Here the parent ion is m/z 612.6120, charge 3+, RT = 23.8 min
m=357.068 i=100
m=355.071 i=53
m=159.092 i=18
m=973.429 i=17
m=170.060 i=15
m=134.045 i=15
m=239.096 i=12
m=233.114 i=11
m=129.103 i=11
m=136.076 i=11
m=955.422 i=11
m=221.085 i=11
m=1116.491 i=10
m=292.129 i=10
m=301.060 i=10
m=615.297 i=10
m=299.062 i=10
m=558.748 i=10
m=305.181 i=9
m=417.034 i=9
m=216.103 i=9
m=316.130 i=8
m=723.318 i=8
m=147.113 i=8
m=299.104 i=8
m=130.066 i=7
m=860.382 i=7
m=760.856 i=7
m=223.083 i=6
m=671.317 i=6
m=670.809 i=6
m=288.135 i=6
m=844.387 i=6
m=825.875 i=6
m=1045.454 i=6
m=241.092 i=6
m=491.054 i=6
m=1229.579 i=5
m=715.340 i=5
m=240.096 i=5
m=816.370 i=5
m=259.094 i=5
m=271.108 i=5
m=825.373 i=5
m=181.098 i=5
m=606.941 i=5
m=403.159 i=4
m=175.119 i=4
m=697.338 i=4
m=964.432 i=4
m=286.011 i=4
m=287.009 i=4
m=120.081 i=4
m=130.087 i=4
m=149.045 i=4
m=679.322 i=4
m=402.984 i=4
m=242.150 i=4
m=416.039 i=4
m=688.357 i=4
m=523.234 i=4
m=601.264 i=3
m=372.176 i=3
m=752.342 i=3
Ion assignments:
- y1 +K, 147.113
- y3 +GT, 305.181
- y7, 723.318
- y8 +H, 860.382
- y10 +AN, 1045.454
- y10^2+, 523.234
- y11 +A, 1116.491
- y11^2+, 558.748
- y12 +I, 1229.579
- y12^2+, 615.297
- y13^2+ +Q, 679.322
- y14^2+ +Y, 760.856
- y15^2+ +E, 825.373
- b2 +WE, 316.130
- y1-H2O, 129.103
- y1-NH3, 130.087
- y13-NH3^2+, 670.809
- y14-NH3^2+, 752.342
- y15-H2O^2+, 816.370
- b7-H2O, 844.387
- a2, 288.135
- parent-NH3^3+, 606.941
- imm. Y, 136.076
- imm. W, 159.092
- y15^2+ isotope, 825.875
Candidate: WEYQIAANHSESDGTK
Estimated probability: 99%
Formula: C79H114N22O29
Precursor error: +1.1 ppm
Matched intensity: 31%
Cleavages seen: 10 of 15
Observed mass: 1834.814 Da

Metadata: Digestion of the proteins employed trypsin. Acquired on LTQ Orbitrap Elite with HCD.